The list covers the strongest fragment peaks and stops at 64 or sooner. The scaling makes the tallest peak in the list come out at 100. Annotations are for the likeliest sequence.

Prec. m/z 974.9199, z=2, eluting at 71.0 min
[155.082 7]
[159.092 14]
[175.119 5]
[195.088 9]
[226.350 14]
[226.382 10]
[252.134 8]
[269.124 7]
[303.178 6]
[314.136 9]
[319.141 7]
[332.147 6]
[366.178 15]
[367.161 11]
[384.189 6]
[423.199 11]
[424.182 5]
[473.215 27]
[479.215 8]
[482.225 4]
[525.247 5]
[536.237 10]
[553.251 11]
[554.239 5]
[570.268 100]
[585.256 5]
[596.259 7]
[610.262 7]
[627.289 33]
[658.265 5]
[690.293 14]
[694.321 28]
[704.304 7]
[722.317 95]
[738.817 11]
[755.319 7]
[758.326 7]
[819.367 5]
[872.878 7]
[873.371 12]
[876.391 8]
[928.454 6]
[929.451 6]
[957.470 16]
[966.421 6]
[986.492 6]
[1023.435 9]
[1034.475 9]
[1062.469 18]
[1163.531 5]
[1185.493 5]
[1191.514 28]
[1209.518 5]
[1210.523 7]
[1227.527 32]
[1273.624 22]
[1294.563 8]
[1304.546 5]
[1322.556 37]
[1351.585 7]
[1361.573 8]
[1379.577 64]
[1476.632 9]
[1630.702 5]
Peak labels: 319.141 [y2 +NW]; 473.215 [y4 +PG]; 570.268 [y5 +P]; 627.289 [y6 +G]; 758.326 [y7 +M]; 1227.527 [y11]; 195.088 [b2 +HG]; 332.147 [b3 +H]; 479.215 [b4 +F]; 536.237 [b5 +G]; 722.317 [b6 +W]; 819.367 [b7 +P]; 876.391 [b8 +G]; 1062.469 [b9 +W]; 1191.514 [b10 +E]; 596.259 [b10^2+]; 1322.556 [b11 +M]; 1379.577 [b12 +G]; 690.293 [b12^2+]; 1476.632 [b13 +P]; 738.817 [b13^2+]; 1630.702 [b15 +PG]; 872.878 [b16^2+ +N]; 610.262 [y6-NH3]; 1209.518 [y11-H2O]; 314.136 [b3-H2O]; 704.304 [b6-H2O]; 1304.546 [b11-H2O]; 1361.573 [b12-H2O]; 694.321 [a6]; 1034.475 [a9]; 1294.563 [a11]; 1351.585 [a12]; 155.082 [int PG]; 252.134 [int GPP]; 269.124 [int PGN]; 366.178 [int PPGN]; 658.265 [int PGWEMG]; 159.092 [immonium W]; 1210.523 [y11-H2O isotope]
Candidate: HGHFGWPGWEMGPPGNW
Conf.: 99%
Modified residues: none; Calculated monoisotopic mass: 1947.8264 Da; Bond coverage: 14 of 16; Source protein: Sequestosome-1 (SQSTM1, Q13501); Location: 190-206; Termini: one end was not made by the enzyme; Order taken from the database: H1-G2, P14-G15

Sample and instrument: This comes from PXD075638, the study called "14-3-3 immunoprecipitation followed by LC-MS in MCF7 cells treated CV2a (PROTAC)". The material is from Homo sapiens. Recorded for this sample: strain: MCF7; material: cells; extract: pan-14-3-3 immunoprecipitation. The peptides come from proteins digested with trypsin. Peptides were fragmented with HCD and the spectra were recorded on Orbitrap Exploris 480.